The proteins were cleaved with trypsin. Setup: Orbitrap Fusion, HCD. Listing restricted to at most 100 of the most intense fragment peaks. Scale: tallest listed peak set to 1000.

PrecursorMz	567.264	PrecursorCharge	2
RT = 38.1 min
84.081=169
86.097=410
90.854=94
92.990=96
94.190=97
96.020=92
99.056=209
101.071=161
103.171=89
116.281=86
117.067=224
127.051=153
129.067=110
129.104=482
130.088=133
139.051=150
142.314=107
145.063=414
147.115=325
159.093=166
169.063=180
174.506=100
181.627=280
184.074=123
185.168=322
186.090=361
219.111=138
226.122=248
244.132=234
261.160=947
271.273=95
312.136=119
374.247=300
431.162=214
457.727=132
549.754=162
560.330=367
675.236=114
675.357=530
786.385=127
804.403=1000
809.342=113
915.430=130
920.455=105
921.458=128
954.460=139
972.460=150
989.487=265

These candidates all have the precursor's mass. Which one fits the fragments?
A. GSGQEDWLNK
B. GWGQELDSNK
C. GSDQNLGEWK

A = GSGQEDWLNK. b and y ions that find a matching peak: 8 for A, 2 for B and 3 for C.

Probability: 99%
Identified fragments:
y1: 147.115
y2: 261.160
y3: 374.247
y4: 560.330
y5: 675.357
y6: 804.403
y8: 989.487
b2: 145.063
y1-H2O: 129.104
y1-NH3: 130.088
y2-NH3: 244.132
y6-H2O: 786.385
y7-NH3: 915.430
y7-H2O(2+): 457.727
y8-NH3: 972.460
b2-H2O: 127.051
b3-H2O: 184.074
b4-H2O: 312.136
a2: 117.067
int(GQ): 186.090
int(EDW): 431.162
imm K-NH3: 84.081
imm L/I: 86.097
imm Q: 101.071
imm W: 159.093